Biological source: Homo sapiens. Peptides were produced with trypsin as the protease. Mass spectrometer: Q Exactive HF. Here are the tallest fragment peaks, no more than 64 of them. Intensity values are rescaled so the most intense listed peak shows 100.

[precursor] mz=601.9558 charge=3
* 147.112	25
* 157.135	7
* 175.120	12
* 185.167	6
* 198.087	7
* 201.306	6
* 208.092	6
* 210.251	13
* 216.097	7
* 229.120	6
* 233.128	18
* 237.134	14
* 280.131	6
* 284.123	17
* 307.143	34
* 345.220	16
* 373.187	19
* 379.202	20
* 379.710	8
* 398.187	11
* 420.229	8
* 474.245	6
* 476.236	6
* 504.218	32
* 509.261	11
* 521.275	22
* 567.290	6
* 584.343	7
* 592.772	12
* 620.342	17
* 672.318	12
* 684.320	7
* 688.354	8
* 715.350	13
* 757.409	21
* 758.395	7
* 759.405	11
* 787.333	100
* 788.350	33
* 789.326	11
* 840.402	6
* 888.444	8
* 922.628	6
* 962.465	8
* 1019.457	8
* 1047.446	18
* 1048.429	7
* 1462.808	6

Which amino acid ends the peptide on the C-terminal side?
K, that is, lysine.

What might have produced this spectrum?
RSEMPADPYHVTIC(+57.02)K
Estimated confidence: 99%

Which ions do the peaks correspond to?
147.11 -> y1 | 307.14 -> y2 | 420.23 -> y3 | 521.28 -> y4 | 620.34 -> y5 | 757.41 -> y6 | 379.20 -> y6++ | 509.26 -> y8++ | 373.19 -> b3 | 504.22 -> b4 | 672.32 -> b6 | 787.33 -> b7 | 1047.45 -> b9 | 592.77 -> b10++ | 1019.46 -> a9 | 237.13 -> HV internal | 284.12 -> PAD internal

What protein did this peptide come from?
Protein FAM209B (FAM209B, Q5JX69), residues 149 to 163.

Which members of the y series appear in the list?
y1, y2, y3, y4, y5, y6 and y8.

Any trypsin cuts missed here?
1; cleavage was missed after R1.